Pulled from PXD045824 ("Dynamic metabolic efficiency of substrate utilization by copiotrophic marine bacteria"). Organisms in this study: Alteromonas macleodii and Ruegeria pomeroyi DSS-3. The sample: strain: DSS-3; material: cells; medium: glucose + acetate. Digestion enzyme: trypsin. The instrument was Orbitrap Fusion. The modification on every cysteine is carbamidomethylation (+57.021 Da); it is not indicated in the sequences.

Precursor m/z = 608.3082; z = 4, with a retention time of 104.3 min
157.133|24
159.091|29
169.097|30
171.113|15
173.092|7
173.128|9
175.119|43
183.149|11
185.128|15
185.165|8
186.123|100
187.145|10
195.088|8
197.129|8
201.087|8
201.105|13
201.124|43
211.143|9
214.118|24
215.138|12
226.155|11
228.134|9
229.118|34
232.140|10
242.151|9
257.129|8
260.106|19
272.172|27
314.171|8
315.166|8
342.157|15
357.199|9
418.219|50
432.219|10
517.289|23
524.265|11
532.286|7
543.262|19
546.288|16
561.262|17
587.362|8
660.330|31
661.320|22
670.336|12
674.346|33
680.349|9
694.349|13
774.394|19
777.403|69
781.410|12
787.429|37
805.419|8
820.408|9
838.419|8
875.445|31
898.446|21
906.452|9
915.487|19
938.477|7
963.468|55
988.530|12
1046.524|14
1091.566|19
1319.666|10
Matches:
#1 NVFGHTVQLDPMKGEPYVWGR (confidence 99%)
Mods: none
Chemical formula: C111H164N30O30S
Monoisotopic mass: 2429.1950 Da
Precursor mass error: +3.6 ppm
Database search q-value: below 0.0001
Protein match: Lipoprotein (SPO1906, Q5LS63)
Species: Ruegeria pomeroyi
Observed mass: 2429.204 Da
Order not shown by the fragments: N1-V2, F3-H5, T6-V7, L9-D10, P11-M12
Peaks accounted for: 175.119 [y1], 232.140 [y2], 418.219 [y3], 517.289 [y4], 680.349 [y5], 777.403 [y6], 906.452 [y7], 963.468 [y8], 1091.566 [y9], 546.288 [y9++], 1319.666 [y11], 660.330 [y11++], 774.394 [y13++], 838.419 [y14++], 938.477 [y16++], 214.118 [b2], 670.336 [b12++], 661.320 [b12-H2O++], 186.123 [a2], 173.128 [int. TV-CO], 195.088 [int. GH], 201.124 [int. TV], 228.134 [int. VQ], 229.118 [int. LD], 242.151 [int. QL], 315.166 [int. KGE], 342.157 [int. FGH], 357.199 [int. PMK], 543.262 [int. PMKGE], 159.091 [immonium W]
Probably mixed in: GIMQLIEQER (2+), giving 171.113 [b2], 432.219 [y3], 561.262 [y4], 674.346 [y5], 787.429 [y6], 915.487 [y7]